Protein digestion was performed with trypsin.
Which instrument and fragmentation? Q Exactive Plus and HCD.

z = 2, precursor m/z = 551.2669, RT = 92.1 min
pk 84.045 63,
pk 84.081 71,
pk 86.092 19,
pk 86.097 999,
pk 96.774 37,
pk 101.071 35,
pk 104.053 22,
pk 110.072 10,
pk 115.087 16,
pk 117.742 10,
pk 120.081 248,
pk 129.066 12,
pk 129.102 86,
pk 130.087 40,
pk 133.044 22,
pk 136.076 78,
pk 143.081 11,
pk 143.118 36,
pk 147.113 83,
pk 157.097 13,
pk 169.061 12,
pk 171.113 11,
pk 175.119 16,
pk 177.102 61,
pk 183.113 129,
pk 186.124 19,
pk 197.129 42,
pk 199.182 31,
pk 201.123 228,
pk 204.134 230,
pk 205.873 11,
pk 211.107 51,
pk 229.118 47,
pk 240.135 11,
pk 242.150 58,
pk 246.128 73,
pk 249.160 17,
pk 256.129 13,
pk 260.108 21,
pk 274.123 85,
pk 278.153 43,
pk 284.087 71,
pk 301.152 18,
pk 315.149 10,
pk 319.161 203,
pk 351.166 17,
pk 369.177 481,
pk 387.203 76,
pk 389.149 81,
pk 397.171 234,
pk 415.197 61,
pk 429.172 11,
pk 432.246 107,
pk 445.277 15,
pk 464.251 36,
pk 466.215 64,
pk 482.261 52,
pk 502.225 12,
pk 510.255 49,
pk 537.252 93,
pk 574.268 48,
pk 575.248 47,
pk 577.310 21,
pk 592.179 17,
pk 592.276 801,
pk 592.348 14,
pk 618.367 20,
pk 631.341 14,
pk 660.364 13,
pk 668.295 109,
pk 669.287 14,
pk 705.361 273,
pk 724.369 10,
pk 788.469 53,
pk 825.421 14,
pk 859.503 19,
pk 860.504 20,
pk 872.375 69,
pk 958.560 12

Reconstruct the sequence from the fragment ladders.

The uncharged mass of the precursor at m/z 551.2669 (2+) is 1100.519 Da.

y series (read from the C-terminus; start 19.018, water plus a proton):
y1 147.113: +128.095 = K
y2 204.134: +57.021 = G
y3 319.161: +115.027 = D
y4 432.246: +113.085 = L/I
y5 592.276: +160.030 = C(+57.02)
y6 705.361: +113.085 = L/I
Beyond the last y ion, up to the whole peptide (MH+): 396.17 = a gap of unknown composition

In the b series, reading runs from the N-terminus and begins at a proton (1.007):
b? 169.061: +168.054 = a gap of unknown composition
b? 284.087: +115.026 = D
b? 397.171: +113.084 = L/I
b? 510.255: +113.084 = L/I

These steps get as far as <168.054>DLLC(+57.02)LDGK, leaving the gaps open. L is written for L/I.

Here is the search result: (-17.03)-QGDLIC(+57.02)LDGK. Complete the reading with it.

(-17.03)-QG accounts for the 168.054 gap (calc. 168.053).
The whole peptide comes to 1100.517 Da, against 1100.519 measured.

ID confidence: 99%
Fragment assignments: a1+ = 84.05; immonium K-NH3 = 84.08; immonium L/I = 86.10; immonium Q = 101.07; y1-H2O+ = 129.10; y1-NH3+ = 130.09; immonium C(cam) = 133.04; y1+ = 147.11; b2+ = 169.06; y2-H2O+ = 186.12; int. DL-CO = 201.12; y2+ = 204.13; int. DL = 229.12; int. IC(+57.02)-CO = 246.13; int. IC(+57.02) = 274.12; b3+ = 284.09; y3-H2O+ = 301.15; y3+ = 319.16; a4+ = 369.18; int. LIC(+57.02) = 387.20; int. C(+57.02)LD = 389.15; b4+ = 397.17; y4+ = 432.25; a5+ = 482.26; b5+ = 510.26; y5-H2O+ = 574.27; y5-NH3+ = 575.25; y5+ = 592.28; y6+ = 705.36